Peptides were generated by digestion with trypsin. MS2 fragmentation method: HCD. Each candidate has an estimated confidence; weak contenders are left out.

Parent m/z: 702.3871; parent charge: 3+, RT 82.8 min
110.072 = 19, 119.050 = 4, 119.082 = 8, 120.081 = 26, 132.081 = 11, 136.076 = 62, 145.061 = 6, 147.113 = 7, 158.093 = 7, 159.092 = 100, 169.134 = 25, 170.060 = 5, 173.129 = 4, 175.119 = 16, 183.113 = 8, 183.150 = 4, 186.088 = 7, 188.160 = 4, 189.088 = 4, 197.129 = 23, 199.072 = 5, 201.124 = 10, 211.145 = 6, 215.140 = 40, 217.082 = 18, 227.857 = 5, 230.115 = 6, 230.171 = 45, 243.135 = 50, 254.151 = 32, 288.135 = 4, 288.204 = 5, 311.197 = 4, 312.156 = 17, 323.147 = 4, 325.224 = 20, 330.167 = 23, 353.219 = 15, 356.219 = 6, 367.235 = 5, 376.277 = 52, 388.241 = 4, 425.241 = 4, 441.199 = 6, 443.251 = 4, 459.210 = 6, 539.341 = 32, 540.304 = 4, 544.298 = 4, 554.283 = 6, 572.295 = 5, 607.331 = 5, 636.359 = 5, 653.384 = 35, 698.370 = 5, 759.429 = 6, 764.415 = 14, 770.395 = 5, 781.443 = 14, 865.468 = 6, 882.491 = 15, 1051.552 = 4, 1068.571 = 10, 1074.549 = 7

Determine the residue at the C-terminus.
K = lysine.

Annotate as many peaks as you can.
{"y1 +K[+229.1629]": 376.277, "y2 +Y": 539.341, "y3 +N": 653.384, "y4 +Q": 781.443, "y5 +T": 882.491, "y6 +W": 1068.571, "b2 +LE": 243.135, "b3 +I": 356.219, "b4 +S": 443.251, "b5 +E": 572.295, "y3-NH3": 636.359, "y5-NH3": 865.468, "y6-NH3": 1051.552, "b4-H2O": 425.241, "b5-H2O": 554.283, "b7-H2O": 764.415, "a2": 215.140, "a5": 544.298, "internal PV-CO": 169.134, "internal IS-CO": 173.129, "internal IS-H2O": 183.113, "internal LP-CO": 183.150, "internal SE-CO": 189.088, "internal PV": 197.129, "internal SE-H2O": 199.072, "internal IS": 201.124, "internal LP": 211.145, "internal SE": 217.082, "internal TQ": 230.115, "internal PVG": 254.151, "internal WT": 288.135, "internal EIS-H2O": 312.156, "internal EIS": 330.167, "internal PVGV": 353.219, "internal LPVG": 367.235, "internal EISE": 459.210, "Imm-Y": 136.076, "Imm-W": 159.092, "whole tag": 230.171}

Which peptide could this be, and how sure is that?
LEISELPVGVWTQNYK[+229.1629], probability 0.99

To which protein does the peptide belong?
DNA topoisomerase 2 (Top2, P15348), residues 901 to 916.

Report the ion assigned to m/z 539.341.
m/z 539.341 is assigned as y2, that is, the last 2 residues (YK), charge 1+.